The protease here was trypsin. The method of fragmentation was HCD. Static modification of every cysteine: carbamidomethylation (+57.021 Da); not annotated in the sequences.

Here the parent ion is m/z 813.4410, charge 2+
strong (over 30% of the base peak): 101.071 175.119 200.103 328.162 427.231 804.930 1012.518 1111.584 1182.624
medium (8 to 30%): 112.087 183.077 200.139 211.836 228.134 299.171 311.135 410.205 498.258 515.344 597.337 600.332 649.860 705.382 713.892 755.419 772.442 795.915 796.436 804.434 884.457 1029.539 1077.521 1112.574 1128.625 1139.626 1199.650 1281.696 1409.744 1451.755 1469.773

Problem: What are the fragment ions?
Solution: 175.12: y(1); 515.34: y(4); 772.44: y(6); 1029.54: y(8); 1199.65: y(10); 600.33: y(10)^2; 649.86: y(11)^2; 713.89: y(12)^2; 200.10: b(2); 328.16: b(3); 427.23: b(4); 597.34: b(6); 1451.76: b(13); 755.42: y(6)-NH3; 884.46: y(7)-NH3; 1012.52: y(8)-NH3; 1111.58: y(9)-NH3; 1182.62: y(10)-NH3; 1281.70: y(11)-NH3; 1409.74: y(12)-NH3; 705.38: y(12)-NH3^2; 183.08: b(2)-NH3; 311.14: b(3)-NH3; 410.21: b(4)-NH3; 804.43: precursor-H2O^2; 804.93: precursor-NH3^2; 200.14: int(QV-CO); 228.13: int(QV); 299.17: int(QVA); 101.07: imm Q; 112.09: imm R-NH3

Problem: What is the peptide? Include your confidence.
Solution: AQQVAVQEQEIARR [99%]